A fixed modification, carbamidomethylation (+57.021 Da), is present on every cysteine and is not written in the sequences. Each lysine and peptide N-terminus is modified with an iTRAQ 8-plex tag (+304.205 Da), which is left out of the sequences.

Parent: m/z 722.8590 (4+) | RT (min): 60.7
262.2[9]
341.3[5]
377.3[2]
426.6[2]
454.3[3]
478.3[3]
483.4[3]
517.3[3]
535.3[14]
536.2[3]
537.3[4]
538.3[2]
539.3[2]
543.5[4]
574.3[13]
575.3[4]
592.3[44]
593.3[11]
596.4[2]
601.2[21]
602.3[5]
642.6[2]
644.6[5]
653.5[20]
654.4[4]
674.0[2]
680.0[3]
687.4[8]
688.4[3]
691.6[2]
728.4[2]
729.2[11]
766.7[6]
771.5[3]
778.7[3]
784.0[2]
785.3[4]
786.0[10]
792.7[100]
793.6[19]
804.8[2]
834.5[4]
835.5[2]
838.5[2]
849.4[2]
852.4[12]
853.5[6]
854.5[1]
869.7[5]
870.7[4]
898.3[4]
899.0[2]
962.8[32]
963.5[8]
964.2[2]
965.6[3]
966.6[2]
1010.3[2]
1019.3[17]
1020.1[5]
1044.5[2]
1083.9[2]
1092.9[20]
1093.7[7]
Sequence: SFYLNRDPTGQPGGELM[Oxidation]LGGTDSR [0.99]
Modified residues: oxidation on M17 | Molecular formula: C116[13C]7H194N35[15N]O42S | Calculated mass: 2887.4077 Da | Error: -0.3 ppm | Explained intensity: 70% | Bond coverage: 12 of 23 | Measured neutral mass: 2887.407 Da | Order not shown by the fragments: S1-R6, P8-Q11, P12-G13, T21-D22, S23-R24
Peak labels: 792.7 -> b(11)++ | 592.3 -> y(6) | 962.8 -> b(15)++ | 601.2 -> b(7)++ | 653.5 -> y(13)++ | 1092.9 -> b(17)++ | 1019.3 -> b(16)++ | 535.3 -> y(5) | 574.3 -> y(6)-H2O | 852.4 -> y(8) | 593.3 -> y(6) isotope | 262.2 -> y(2) | 687.4 -> y(7)-H2O | 853.5 -> y(8) isotope | 869.7 -> b(13)++ | 898.3 -> b(14)++ | 543.5 -> b(6)++ | 536.2 -> y(5) isotope | 478.3 -> y(4) | 483.4 -> y(9)++ | 517.3 -> y(5)-H2O | 965.6 -> y(9) | 966.6 -> y(9) isotope

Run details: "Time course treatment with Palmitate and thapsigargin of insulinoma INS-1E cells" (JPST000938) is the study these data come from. Origin (species): Rattus rattus. Protease for the digest: trypsin. Recorded with CID fragmentation (instrument: LTQ Orbitrap Velos). Low-resolution MS/MS; allow 0.5 m/z on fragment masses.